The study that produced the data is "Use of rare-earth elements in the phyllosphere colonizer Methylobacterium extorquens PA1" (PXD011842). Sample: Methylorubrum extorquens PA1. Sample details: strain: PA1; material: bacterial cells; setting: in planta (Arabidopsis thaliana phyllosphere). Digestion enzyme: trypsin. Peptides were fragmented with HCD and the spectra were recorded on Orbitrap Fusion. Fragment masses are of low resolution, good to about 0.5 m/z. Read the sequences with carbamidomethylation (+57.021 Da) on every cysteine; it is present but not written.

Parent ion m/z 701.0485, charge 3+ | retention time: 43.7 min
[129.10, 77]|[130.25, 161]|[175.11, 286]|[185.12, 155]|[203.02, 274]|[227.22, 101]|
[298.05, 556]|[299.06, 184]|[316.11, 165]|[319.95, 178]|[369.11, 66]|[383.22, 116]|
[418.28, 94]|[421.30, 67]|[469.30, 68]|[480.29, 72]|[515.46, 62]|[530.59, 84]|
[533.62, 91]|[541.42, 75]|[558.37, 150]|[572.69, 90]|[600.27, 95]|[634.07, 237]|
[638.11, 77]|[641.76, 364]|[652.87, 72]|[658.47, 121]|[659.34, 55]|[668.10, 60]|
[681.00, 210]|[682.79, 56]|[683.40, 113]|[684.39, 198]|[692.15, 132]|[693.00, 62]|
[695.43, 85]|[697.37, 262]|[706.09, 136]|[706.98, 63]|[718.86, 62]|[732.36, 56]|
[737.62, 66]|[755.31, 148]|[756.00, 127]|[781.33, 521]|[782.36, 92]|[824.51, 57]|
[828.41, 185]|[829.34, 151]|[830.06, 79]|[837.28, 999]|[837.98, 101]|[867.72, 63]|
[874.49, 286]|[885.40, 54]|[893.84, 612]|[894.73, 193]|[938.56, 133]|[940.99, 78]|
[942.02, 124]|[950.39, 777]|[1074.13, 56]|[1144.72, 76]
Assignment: TTLLYVEHANGQIKDGTLK
Reliability: firm, 99%
Mods: none | Theoretical neutral mass: 2100.1215 Da | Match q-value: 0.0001
Ion assignments:
* 129.10 = y1-H2O
* 175.11 = a2
* 185.12 = b2-H2O
* 203.02 = b2
* 298.05 = b3-H2O
* 316.11 = b3
* 418.28 = y4
* 480.29 = y9++
* 558.37 = y15+++
* 572.69 = y11++
* 600.27 = b11++
* 634.07 = y17+++
* 641.76 = y12++
* 695.43 = prec-H2O+++
* 706.09 = y13++
* 755.31 = y14++
* 837.28 = y15++
* 893.84 = y16++
* 940.99 = y17-H2O++
* 950.39 = y17++
* 1144.72 = y11